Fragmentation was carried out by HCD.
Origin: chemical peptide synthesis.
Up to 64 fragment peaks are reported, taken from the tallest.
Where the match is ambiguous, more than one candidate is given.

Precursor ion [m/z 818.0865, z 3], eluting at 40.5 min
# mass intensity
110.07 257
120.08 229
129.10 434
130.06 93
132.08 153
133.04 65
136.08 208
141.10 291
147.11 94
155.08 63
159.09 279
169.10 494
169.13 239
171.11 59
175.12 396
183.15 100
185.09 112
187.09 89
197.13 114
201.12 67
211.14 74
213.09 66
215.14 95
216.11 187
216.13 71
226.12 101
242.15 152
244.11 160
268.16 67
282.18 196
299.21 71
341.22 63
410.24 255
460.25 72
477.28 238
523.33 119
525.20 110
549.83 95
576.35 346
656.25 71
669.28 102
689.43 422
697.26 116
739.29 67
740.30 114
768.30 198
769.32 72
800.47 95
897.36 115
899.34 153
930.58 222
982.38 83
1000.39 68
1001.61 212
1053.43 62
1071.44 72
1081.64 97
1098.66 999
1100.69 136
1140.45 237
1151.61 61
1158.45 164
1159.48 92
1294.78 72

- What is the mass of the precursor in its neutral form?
  In daltons, 2451.238, from (m/z − 1.00728) × 3.

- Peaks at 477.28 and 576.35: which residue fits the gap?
  Gap 99.07: valine (V), residue mass 99.07.

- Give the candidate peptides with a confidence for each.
  * GWGGDSHAMTASPVPALQLVSSKR (prob. 99%)

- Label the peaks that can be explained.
  Imm-H 110.07 | internal-PA-28 141.10 | Imm-W 159.09 | internal-PA 169.10 | internal-PV-28 169.13 | y1 175.12 | internal-SP 185.09 | internal-PV 197.13 | a2 216.11 | internal-SK 216.13 | internal-LQ 242.15 | b2 244.11 | internal-VPA 268.16 | internal-PAL 282.18 | internal-QLV 341.22 | internal-PALQ 410.24 | y4-17 460.25 | y4 477.28 | y10^2+ 549.83 | y5 576.35 | y6 689.43 | b8 768.30 | y7-17 800.47 | b9 899.34 | y8 930.58 | b10-18 982.38 | b10 1000.39 | y9 1001.61 | b11 1071.44 | y10-17 1081.64 | y10 1098.66 | b12-18 1140.45 | b12 1158.45 | y12 1294.78

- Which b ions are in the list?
  b2, b8, b9, b10, b11 and b12.

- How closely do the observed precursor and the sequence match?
  The error is +2.0 ppm relative to the theoretical m/z of 818.0849.

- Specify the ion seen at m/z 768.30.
  The ion observed at m/z 768.30 is b8. It represents the first 8 residues (GWGGDSHA), charge 1+.